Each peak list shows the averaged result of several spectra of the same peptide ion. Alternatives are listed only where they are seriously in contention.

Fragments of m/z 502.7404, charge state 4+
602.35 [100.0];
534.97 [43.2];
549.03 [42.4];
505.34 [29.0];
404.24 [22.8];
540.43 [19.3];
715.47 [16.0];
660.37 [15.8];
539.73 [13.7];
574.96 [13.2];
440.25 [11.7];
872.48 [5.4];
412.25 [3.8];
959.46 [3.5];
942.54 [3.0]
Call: RPGEHT[Phospho]PDSHVLPTGATR
Chance of being right: 0.60
Not ruled out: RPGEHTPDS[Phospho]HVLPTGATR (0.35)
The fragments leave the site open.
Fragment ions (best match):
ion	m/z
y4	404.24
a4	412.25
b4	440.25
y5	505.34
b10-H3PO4++	549.03
y6	602.35
b6-H3PO4	660.37
y7	715.47
b8-H3PO4	872.48
a8	942.54
b9-H3PO4	959.46

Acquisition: Source organism: Zea mays. Tandem mass spectra were obtained by HCD. Low-resolution MS/MS; allow 0.5 m/z on fragment masses.